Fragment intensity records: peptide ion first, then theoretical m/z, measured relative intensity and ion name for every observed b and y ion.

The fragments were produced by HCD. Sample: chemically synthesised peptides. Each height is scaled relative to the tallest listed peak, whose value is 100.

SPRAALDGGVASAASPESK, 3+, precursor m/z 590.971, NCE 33
<peaks>
#1 (147.113 2) = y1
#2 (185.092 1) = b2
#3 (234.145 14) = y2
#4 (341.193 1) = b3
#5 (345.177 3) = y7^2
#6 (356.193 2) = b7^2
#7 (363.187 2) = y3
#8 (384.704 3) = b8^2
#9 (413.214 10) = b9^2
#10 (424.211 2) = y9^2
#11 (460.240 44) = y4
#12 (462.749 8) = b10^2
#13 (483.267 3) = b5
#14 (498.267 3) = b11^2
#15 (541.783 1) = b12^2
#16 (547.272 23) = y5
#17 (596.352 4) = b6
#18 (618.309 34) = y6
#19 (689.346 24) = y7
#20 (711.378 12) = b7
#21 (768.400 5) = b8
#22 (776.378 43) = y8
#23 (825.421 100) = b9
#24 (847.416 35) = y9
#25 (924.490 27) = b10
#26 (995.527 5) = b11
</peaks>

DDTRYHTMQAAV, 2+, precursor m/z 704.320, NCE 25
<peaks>
#1 (118.086 1) = y1
#2 (189.123 3) = y2
#3 (260.160 2) = y3
#4 (388.219 5) = y4
#5 (445.194 5) = b7^2
#6 (488.210 2) = b4
#7 (510.714 6) = b8^2
#8 (574.743 58) = b9^2
#9 (589.293 18) = y10^2
#10 (610.262 100) = b10^2
#11 (620.307 3) = y6
#12 (645.780 89) = b11^2
#13 (646.806 5) = y11^2
#14 (651.273 3) = b5
#15 (757.366 2) = y7
#16 (788.332 11) = b6
#17 (889.380 6) = b7
#18 (1020.420 10) = b8
#19 (1148.479 3) = b9
</peaks>

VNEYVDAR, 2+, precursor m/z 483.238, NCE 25
<peaks>
#1 (175.119 4) = y1
#2 (214.119 66) = b2
#3 (246.156 58) = y2
#4 (312.161 1) = y5^2
#5 (343.161 30) = b3
#6 (361.183 40) = y3
#7 (433.704 13) = y7^2
#8 (460.251 84) = y4
#9 (506.225 6) = b4
#10 (605.293 2) = b5
#11 (623.315 75) = y5
#12 (720.320 1) = b6
#13 (752.357 100) = y6
#14 (866.400 41) = y7
</peaks>

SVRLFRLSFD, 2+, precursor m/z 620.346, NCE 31
<peaks>
#1 (134.045 5) = y1
#2 (187.108 38) = b2
#3 (281.113 58) = y2
#4 (343.209 33) = b3
#5 (368.145 8) = y3
#6 (380.235 56) = b6^2
#7 (436.777 13) = b7^2
#8 (456.293 6) = b4
#9 (480.293 31) = b8^2
#10 (481.229 6) = y4
#11 (527.296 20) = y8^2
#12 (553.827 100) = b9^2
#13 (637.330 14) = y5
#14 (784.399 41) = y6
#15 (897.483 51) = y7
</peaks>

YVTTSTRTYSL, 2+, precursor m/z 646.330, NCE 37
<peaks>
#1 (132.102 5) = y1
#2 (219.134 8) = y2
#3 (263.139 22) = b2
#4 (364.187 4) = b3
#5 (639.346 3) = y5
#6 (740.394 9) = y6
#7 (809.415 3) = b7
#8 (827.426 26) = y7
#9 (910.463 4) = b8
#10 (928.473 27) = y8
#11 (1029.521 100) = y9
#12 (1073.526 1) = b9
#13 (1128.589 9) = y10
</peaks>

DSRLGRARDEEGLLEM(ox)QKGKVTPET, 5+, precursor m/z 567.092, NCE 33
<peaks>
#1 (120.066 72) = y1
#2 (304.842 4) = b8^3
#3 (343.191 18) = b6^2
#4 (346.161 41) = y3
#5 (386.199 4) = b10^3
#6 (429.213 12) = b11^3
#7 (430.248 3) = y8^2
#8 (447.209 7) = y4
#9 (448.220 6) = b12^3
#10 (456.760 4) = b8^2
#11 (472.251 3) = b4
#12 (485.915 29) = b13^3
#13 (497.269 3) = y13^3
#14 (514.273 34) = b9^2
#15 (523.609 47) = b14^3
#16 (529.273 7) = b5
#17 (566.624 100) = b15^3
#18 (567.795 15) = y10^2
#19 (632.316 4) = y11^2
#20 (658.322 16) = b17^3
#21 (671.827 7) = b12^2
#22 (701.020 6) = b18^3
#23 (728.369 16) = b13^2
#24 (731.393 15) = y7
#25 (762.725 4) = b20^3
#26 (784.911 7) = b14^2
#27 (849.432 9) = b15^2
#28 (859.488 4) = y8
</peaks>